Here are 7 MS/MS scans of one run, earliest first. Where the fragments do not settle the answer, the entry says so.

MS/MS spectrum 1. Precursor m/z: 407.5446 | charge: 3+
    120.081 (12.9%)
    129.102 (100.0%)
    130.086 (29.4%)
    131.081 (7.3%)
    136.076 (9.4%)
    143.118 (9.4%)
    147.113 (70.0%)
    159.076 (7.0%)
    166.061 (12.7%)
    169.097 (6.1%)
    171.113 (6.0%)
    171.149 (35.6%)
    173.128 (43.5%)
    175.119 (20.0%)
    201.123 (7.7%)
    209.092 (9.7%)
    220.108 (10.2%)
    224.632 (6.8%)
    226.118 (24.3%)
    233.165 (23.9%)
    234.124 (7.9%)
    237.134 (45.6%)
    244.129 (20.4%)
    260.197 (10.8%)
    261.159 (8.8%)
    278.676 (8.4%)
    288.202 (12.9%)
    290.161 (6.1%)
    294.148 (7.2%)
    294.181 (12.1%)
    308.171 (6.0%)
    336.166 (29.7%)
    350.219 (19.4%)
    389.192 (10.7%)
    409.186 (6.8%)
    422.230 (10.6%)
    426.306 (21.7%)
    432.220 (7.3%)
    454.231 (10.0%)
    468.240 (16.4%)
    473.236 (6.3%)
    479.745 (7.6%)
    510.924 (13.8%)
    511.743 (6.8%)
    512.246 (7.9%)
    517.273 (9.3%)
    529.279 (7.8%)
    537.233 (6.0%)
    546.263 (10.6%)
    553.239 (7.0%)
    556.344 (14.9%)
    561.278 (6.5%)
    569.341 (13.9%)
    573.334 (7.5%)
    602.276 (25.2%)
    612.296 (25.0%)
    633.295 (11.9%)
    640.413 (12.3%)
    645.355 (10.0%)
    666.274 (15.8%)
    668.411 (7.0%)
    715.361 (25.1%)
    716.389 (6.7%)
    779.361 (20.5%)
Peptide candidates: unassigned

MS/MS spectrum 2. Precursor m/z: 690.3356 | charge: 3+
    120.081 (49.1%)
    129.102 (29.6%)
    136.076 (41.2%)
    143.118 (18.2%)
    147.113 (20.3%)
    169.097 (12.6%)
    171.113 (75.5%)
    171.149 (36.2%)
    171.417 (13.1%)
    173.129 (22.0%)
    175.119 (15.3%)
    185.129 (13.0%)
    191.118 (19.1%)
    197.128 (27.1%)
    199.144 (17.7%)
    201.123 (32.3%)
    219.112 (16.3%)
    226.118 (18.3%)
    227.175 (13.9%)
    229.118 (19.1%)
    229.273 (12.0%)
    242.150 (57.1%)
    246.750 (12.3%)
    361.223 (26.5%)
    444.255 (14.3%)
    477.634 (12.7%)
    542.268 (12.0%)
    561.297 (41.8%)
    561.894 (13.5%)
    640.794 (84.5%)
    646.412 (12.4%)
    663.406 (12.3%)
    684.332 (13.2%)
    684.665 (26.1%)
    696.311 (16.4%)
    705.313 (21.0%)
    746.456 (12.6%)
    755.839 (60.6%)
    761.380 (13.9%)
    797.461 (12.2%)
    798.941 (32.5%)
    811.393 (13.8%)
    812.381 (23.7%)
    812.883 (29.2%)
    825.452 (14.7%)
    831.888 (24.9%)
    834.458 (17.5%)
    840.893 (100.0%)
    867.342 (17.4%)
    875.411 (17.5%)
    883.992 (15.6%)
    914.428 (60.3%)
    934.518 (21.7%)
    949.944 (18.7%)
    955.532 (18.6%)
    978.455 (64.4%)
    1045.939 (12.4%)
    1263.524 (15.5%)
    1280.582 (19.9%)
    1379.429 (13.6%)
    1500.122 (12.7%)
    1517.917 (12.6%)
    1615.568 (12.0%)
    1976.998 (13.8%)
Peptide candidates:
1. LGAFGLTEPGAGTDAQGQQTK and a sodium ion in place of a proton (+21.982 Da), position not fixed by the fragments [probable]
Assignments:
F immonium: 120.081
y1-H2O: 129.102
a2: 143.118
y1: 147.113
b2: 171.113
internal AF-CO: 191.118
internal AF: 219.112
internal PGA: 226.118
b3: 242.150
y5: 561.297
y13(2+): 640.794
precursor-H2O(3+): 684.332
precursor-NH3(3+): 684.665
y14-H2O(2+): 696.311
y14(2+): 705.313
y15(2+): 755.839
y16(2+): 812.381
y16(2+) M+1: 812.883
y17-H2O(2+): 831.888
y17(2+): 840.893
y18(2+): 914.428
y19(2+): 949.944
y20(2+): 978.455
y13: 1280.582

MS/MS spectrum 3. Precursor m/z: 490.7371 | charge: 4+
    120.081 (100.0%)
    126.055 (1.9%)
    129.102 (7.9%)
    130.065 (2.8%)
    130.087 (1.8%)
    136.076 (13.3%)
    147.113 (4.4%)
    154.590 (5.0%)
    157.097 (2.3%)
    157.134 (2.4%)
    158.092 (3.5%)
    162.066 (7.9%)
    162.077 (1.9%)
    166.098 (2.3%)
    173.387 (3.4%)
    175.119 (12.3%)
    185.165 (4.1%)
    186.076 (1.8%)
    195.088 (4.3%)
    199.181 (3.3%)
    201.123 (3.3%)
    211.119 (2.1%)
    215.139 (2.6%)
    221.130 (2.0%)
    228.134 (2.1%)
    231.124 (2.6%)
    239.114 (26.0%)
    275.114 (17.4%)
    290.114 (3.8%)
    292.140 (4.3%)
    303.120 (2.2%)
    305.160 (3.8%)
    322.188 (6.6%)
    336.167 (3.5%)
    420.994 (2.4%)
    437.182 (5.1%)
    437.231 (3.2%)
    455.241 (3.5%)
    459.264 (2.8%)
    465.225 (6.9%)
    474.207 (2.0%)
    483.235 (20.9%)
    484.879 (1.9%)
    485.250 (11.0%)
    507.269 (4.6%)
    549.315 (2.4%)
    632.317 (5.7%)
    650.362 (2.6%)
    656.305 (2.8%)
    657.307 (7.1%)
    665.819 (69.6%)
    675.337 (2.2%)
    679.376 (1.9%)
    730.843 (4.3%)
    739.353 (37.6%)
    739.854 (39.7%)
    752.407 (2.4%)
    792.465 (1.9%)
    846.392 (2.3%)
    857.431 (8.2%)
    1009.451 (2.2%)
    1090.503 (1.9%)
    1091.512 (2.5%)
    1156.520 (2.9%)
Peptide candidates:
1. HTPFFD[-18.0106]GYRPQFYFR [probable]
Assignments:
F immonium: 120.081
Y immonium: 136.076
y1-NH3: 158.092
y1: 175.119
a2: 211.119
b2: 239.114
y2-NH3: 305.160
y2: 322.188
b3: 336.167
a4: 455.241
b4-H2O: 465.225
b8(2+): 474.207
b4: 483.235
y3: 485.250
y7(2+): 507.269
y4: 632.317
b11-NH3(2+): 656.305
y10-NH3(2+): 657.307
y10(2+): 665.819
y11-NH3(2+): 730.843
y11(2+): 739.353
y11(2+) M+1: 739.854
y6: 857.431

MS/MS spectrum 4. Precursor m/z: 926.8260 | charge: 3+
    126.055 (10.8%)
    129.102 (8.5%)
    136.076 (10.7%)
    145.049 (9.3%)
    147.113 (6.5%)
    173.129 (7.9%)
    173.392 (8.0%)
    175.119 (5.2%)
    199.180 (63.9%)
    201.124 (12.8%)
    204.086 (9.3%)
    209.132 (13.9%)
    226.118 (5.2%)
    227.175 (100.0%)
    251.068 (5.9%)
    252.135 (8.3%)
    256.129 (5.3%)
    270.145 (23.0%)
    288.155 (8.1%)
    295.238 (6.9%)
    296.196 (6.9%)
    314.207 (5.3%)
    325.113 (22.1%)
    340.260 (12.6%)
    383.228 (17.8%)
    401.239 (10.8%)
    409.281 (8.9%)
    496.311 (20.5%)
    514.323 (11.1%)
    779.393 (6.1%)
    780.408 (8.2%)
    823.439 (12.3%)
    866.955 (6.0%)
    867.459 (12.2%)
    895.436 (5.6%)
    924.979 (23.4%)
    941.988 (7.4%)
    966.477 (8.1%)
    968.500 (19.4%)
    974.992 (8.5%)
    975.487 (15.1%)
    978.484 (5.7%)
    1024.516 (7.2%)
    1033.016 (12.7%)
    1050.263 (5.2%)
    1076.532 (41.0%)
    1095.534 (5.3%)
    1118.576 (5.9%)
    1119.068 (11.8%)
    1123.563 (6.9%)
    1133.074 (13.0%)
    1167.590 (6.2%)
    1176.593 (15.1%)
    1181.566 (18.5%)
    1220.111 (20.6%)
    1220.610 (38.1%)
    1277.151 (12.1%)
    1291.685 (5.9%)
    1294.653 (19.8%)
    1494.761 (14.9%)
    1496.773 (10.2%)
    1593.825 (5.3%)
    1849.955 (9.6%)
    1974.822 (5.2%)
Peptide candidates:
1. LLISSLSESPASVSILSQADN[+203.0794]TSKK [uncertain]
2. LLISSLSESPASVSILSQADNTS[+203.0794]KK [outside chance]
3. LLISSLSESPASVSILSQADNT[+203.0794]SKK [outside chance]
These differ only in where the modification sits.
Assignments (top candidate):
y1-H2O: 129.102
y1: 147.113
internal IS-CO: 173.129
a2: 199.180
internal IS: 201.124
b2: 227.175
internal SPA: 256.129
internal ISS-H2O: 270.145
internal ISS: 288.155
internal LIS-H2O: 296.196
internal LIS: 314.207
b3: 340.260
internal LISS: 401.239
b4-H2O: 409.281
b5-H2O: 496.311
b5: 514.323
y5: 780.408
y6: 895.436
y16(2+): 924.979
y7: 966.477
y17(2+): 968.500
y18(2+): 1033.016
y19(2+): 1076.532
y20(2+): 1133.074
y21-H2O(2+): 1167.590
y21(2+): 1176.593
y9: 1181.566
y22(2+): 1220.111
y22(2+) M+1: 1220.610
y10: 1294.653
y12: 1494.761
y13: 1593.825

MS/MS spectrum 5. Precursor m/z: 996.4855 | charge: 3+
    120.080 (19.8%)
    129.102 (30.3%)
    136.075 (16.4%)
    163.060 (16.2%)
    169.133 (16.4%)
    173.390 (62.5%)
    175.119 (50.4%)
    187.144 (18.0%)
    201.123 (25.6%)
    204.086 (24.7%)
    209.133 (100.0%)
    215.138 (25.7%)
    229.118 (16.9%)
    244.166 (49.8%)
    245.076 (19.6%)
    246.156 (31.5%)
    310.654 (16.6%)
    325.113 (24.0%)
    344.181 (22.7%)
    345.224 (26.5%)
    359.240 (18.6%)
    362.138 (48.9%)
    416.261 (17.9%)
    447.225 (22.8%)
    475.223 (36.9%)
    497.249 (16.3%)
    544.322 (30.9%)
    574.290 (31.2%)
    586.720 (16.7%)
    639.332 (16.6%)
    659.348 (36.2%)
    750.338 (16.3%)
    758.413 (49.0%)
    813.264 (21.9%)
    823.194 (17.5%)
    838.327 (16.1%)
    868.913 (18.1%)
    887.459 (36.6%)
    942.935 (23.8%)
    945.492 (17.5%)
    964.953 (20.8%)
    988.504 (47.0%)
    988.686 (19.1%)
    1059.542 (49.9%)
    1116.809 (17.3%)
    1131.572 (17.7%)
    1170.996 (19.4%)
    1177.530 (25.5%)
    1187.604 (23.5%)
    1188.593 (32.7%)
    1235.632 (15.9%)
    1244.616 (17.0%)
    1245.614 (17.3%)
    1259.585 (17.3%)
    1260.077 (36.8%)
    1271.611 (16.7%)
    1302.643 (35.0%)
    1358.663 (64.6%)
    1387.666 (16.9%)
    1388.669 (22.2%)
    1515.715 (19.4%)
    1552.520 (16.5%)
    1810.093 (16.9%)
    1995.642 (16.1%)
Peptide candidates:
1. VDM[+15.9949]IVEGNNPAIDELGGGGAATEVDQAVAR picked at isotope +3 [secure]
Assignments:
y1: 175.119
y2: 246.156
y3: 345.224
b3: 362.138
y4: 416.261
a4: 447.225
b4: 475.223
y5: 544.322
b5: 574.290
b6-CH4SO: 639.332
y6: 659.348
y7: 758.413
y8: 887.459
y9: 988.504
y10: 1059.542
y12: 1187.604
y13: 1244.616
y13 M+1: 1245.614
y15: 1358.663

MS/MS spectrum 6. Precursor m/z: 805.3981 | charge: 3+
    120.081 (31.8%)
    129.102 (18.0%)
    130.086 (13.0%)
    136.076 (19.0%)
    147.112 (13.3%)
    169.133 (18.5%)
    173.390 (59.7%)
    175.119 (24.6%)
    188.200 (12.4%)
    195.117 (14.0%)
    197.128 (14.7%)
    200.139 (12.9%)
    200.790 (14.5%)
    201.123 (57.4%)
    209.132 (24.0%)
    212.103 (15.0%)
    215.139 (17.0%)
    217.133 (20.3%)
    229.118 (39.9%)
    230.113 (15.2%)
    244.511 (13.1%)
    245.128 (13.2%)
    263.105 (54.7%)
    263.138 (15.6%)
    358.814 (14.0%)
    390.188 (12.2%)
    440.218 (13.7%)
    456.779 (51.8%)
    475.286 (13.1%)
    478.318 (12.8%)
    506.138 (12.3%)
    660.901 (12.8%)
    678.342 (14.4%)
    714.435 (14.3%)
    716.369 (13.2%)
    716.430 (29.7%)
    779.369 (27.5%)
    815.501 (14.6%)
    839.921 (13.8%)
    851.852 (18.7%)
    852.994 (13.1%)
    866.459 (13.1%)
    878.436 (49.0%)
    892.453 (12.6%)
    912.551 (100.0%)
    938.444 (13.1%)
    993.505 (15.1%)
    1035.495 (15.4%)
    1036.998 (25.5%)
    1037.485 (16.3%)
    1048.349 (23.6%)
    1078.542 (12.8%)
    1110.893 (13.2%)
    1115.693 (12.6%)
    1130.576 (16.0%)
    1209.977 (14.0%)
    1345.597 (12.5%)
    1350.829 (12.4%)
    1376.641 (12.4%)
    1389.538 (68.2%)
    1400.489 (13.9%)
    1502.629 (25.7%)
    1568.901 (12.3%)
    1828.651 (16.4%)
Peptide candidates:
1. DLLSEYDFPGDDIPVIQGSALK with a sodium ion in place of a proton (+21.982 Da) (unlocalised) [uncertain]
Assignments:
F immonium: 120.081
y1-H2O: 129.102
y1-NH3: 130.086
Y immonium: 136.076
y1: 147.112
a2: 201.123
b2: 229.118
y9(2+): 456.779
y5: 475.286
y14(2+): 716.369
y7: 716.430
y8: 815.501
y9: 912.551
y19(2+): 1036.998
b12: 1389.538
b13: 1502.629

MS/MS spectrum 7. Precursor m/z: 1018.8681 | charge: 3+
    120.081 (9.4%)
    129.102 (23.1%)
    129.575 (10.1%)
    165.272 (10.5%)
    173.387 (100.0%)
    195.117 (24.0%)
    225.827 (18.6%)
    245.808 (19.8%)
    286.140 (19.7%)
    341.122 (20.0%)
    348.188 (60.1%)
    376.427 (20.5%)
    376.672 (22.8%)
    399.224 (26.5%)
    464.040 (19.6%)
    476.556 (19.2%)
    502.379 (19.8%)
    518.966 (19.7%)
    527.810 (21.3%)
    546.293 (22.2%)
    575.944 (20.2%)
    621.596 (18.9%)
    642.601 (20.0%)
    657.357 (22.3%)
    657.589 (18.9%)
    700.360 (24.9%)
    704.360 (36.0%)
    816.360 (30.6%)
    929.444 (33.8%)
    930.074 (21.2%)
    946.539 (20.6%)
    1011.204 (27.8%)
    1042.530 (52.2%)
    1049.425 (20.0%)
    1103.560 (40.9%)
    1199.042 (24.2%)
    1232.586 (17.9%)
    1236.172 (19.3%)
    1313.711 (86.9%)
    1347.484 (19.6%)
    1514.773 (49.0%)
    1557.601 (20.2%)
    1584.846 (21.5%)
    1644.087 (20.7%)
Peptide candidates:
1. ITEDDEIILLGDIVGGSPLTNAIEQVSNK picked at isotope +1 [probable]
Assignments:
y1-H2O: 129.102
internal LGD: 286.140
y3: 348.188
internal LLGD: 399.224
y12(2+): 657.357
y6: 704.360
b7: 816.360
b8: 929.444
b9: 1042.530
y10: 1103.560
y12: 1313.711
y15: 1514.773

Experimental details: Label-free metaproteomics of stool microbes from healthy volunteers and ulcerative colitis patients, run in parallel with 16S rRNA sequencing, to find proteins differing between the groups. A subset of samples was also enriched with a biotinylated fluorophosphonate probe to profile active serine hydrolases. Conditions of this sample: organism: human gut microbiota; material: fecal microbes (stool). The proteins had been digested by trypsin. Instrument = Orbitrap Fusion; fragmentation = HCD.